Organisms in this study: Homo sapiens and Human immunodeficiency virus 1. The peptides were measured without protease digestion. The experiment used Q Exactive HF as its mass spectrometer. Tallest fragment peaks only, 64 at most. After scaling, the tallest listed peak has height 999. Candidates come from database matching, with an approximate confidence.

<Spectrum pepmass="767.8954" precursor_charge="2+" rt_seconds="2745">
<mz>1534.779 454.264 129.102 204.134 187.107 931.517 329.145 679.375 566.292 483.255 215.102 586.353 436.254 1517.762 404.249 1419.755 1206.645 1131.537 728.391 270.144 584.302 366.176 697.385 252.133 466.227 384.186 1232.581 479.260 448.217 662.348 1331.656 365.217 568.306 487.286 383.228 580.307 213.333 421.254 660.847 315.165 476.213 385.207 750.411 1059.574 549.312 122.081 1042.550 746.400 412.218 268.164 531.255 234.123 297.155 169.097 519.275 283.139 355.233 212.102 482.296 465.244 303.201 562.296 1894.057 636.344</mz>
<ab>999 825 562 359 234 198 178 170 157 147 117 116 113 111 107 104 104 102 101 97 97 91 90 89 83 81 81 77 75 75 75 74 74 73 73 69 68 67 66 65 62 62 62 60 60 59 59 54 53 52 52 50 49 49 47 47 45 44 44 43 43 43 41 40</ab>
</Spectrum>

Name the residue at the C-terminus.
That is glycine (G).

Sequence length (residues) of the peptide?
The peptide has 14 residues.

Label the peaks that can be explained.
a2: 187.11
y2: 204.13
b2: 215.10
y3: 303.20
b3: 329.15
y4: 404.25
a4: 448.22
b4: 476.21
y5: 519.28
y12 2+: 660.85
y7-H2O: 728.39
y7: 746.40
y9: 931.52
y10-NH3: 1042.55
y10: 1059.57
b10: 1131.54
y11: 1206.65
b11: 1232.58
b12: 1331.66
y13: 1419.76
precursor: 1534.78

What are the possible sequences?
DVNFQGKNLDTVKG, probability 99%

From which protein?
Plexin-B2 (PLXNB2, O15031, Homo sapiens), residues 684 to 697.

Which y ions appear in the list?
y2, y3, y4, y5, y7, y9, y10, y11, y12 and y13.